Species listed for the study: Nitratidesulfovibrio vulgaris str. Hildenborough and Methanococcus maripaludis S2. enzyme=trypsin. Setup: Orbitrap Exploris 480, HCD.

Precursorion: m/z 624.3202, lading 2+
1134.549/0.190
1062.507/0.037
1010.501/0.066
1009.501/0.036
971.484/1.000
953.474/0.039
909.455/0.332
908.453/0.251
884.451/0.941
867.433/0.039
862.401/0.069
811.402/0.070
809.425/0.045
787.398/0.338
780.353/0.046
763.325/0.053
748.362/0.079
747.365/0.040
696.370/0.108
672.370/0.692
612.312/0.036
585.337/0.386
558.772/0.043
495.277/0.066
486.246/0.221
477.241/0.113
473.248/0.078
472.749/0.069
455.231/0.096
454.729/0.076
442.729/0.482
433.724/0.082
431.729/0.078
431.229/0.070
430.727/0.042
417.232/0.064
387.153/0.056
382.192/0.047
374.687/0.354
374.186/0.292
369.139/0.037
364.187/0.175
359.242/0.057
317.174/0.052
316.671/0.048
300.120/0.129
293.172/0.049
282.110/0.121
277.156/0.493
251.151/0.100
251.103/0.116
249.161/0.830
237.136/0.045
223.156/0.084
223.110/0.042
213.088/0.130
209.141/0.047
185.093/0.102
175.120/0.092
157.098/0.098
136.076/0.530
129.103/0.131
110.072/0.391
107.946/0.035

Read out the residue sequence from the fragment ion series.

For precursor m/z 624.3202 and charge 2+: neutral mass 1246.626 Da.

From the C-terminus, the y series, with water plus one proton (19.018) as its origin:
y1 175.120: +156.102 = R
y3 359.242: +184.122 = a gap that fits A + L/I (order open)
y5 585.337: +226.095 = a gap that fits E + P (order open)
y6 672.370: +87.033 = S
y7 787.398: +115.028 = D
y8 884.451: +97.053 = P
y9 971.484: +87.033 = S
y10 1134.549: +163.065 = Y
Delta (MH+ - last y): 113.08 = L/I

With a proton (1.007) as the starting point, the b ladder from the N-terminus reads:
b2 277.156: +276.149 = a gap that fits L/I + Y (order open)
b3 364.187: +87.031 = S

Combined: LYSPDS[226.095 Da][184.122 Da]R. These steps give only the mass of each gap. L stands for leucine or isoleucine, which have the same mass.

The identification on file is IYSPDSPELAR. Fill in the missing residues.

226.095 Da is PE, whose residues add up to 226.095.
184.122 Da is LA, whose residues add up to 184.121.
Its calculated mass is 1246.619 Da, and the precursor gives 1246.626.

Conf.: firm, 99%
Matched peaks:
  136.076 imm(Y)
  157.098 SP-CO internal
  175.120 y1
  185.093 SP internal
  213.088 PD internal
  223.110 YS-CO internal
  249.161 a2
  251.103 YS internal
  277.156 b2
  282.110 SPD-H2O internal
  293.172 y5(2+)
  300.120 SPD internal
  359.242 y3
  364.187 b3
  387.153 SPDS internal
  433.724 y8-H2O(2+)
  442.729 y8(2+)
  477.241 y9-H2O(2+)
  486.246 y9(2+)
  558.772 y10-H2O(2+)
  585.337 y5
  672.370 y6
  787.398 y7
  884.451 y8
  953.474 y9-H2O
  971.484 y9
  1134.549 y10
Apparently also in the isolation window: HLMLHDLTPDTYREK (3+, m/z 623.65): b2 251.151, b3 382.192, b4 495.277, y5 696.370, b6 747.365, y6 811.402, y7 908.453, y8 1009.501